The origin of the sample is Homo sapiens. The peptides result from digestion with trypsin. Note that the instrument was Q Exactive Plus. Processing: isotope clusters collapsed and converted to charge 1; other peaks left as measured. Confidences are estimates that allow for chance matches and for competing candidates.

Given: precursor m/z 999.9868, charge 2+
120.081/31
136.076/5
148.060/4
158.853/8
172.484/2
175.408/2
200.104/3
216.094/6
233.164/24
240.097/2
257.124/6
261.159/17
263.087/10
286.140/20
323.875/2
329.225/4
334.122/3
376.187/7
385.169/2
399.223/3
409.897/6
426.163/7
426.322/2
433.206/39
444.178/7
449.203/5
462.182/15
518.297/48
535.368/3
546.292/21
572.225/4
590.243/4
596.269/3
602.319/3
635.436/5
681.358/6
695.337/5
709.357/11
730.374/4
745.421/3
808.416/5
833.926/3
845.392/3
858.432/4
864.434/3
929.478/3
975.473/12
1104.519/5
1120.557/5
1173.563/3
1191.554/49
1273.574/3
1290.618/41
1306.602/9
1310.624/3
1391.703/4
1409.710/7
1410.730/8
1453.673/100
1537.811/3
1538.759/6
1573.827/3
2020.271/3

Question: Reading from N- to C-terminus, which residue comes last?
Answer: E (glutamate).

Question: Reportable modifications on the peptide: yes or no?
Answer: No, nothing to report.

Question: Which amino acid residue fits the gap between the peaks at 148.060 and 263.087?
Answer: The match is aspartate (D): gap 115.027, residue mass 115.027.

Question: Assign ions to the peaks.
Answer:
* 148.060 = y1
* 263.087 = y2
* 334.122 = y3
* 462.182 = y4
* 590.243 = y5
* 975.473 = y9
* 1104.519 = y10
* 1191.554 = y11
* 596.269 = y11(2+)
* 1290.618 = y12
* 1453.673 = y13
* 261.159 = b2
* 376.187 = b3
* 433.206 = b4
* 546.292 = b5
* 709.357 = b6
* 808.416 = b7
* 1409.710 = b13
* 1537.811 = b14
* 444.178 = y4-H2O
* 572.225 = y5-H2O
* 1273.574 = y12-NH3
* 1391.703 = b13-H2O
* 233.164 = a2
* 518.297 = a5
* 681.358 = a6
* 200.104 = QA internal
* 257.124 = QQ internal
* 286.140 = LDG internal
* 399.223 = LDGI internal
* 449.203 = DGIY internal
* 120.081 = immonium F
* 136.076 = immonium Y

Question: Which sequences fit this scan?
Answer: FLDGIYVSEKGTVQQADE
Probability: 99%

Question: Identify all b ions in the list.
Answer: b2, b3, b4, b5, b6, b7, b13 and b14.